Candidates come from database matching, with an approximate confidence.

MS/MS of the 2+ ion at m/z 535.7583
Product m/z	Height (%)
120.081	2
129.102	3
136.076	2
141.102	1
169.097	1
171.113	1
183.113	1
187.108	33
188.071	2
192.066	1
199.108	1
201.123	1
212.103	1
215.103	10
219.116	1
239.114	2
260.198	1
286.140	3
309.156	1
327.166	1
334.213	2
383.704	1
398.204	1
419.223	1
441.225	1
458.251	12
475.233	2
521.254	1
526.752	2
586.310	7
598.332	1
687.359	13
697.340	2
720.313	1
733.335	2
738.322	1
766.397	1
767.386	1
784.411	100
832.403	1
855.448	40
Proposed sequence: HTVPDMGKW
Confidence: probable, 90%
Other possibilities: none
PTMs: none
Molecular formula: C48H71N13O13S
Theoretical neutral mass: 1069.5015 Da
Precursor mass error: +0.5 ppm
Bond coverage: 4 of 8
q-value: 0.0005
From protein: Serine/threonine-protein phosphatase 2A activator (PTPA, Q15257)
Residues: 31-39
Protein's organism: Homo sapiens
Observed mass: 1069.502 Da
Residues the ladder does not order: H1-T2, P4-D5, M6-G7, K8-W9
Fragment annotation: 521.254 [y(4)]; 733.335 [y(6)]; 832.403 [y(7)]; 239.114 [b(2)]; 738.322 [b(7)]; 720.313 [b(7)-H2O]; 526.752 [prec-H2O^2]
Probably mixed in: DVAPTQPRW [z=2] - 215.103 [b(2)]; 286.140 [b(3)]; 458.251 [y(3)]; 586.310 [y(4)]; 687.359 [y(5)]; 784.411 [y(6)]; 855.448 [y(7)]

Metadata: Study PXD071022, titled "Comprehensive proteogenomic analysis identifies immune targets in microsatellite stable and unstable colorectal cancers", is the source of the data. The biological source of the sample is Homo sapiens. HLA class I immunopeptidomics of primary colorectal tumours was combined with matched RNA-seq. The aim was to find tumour-associated and aberrantly expressed tumour-specific antigens, and to test whether microsatellite-stable tumours are antigen poor compared with microsatellite-unstable ones. Each tumour gave one immunoprecipitation, injected twice. Recorded for this sample: material: primary tumor tissue (large intestine); clinical group: colorectal adenocarcinoma; extract: HLA class I peptides (W6/32 immunoprecipitation). The experiment did not involve protease digestion of the sample. MS/MS acquired on Orbitrap Ascend.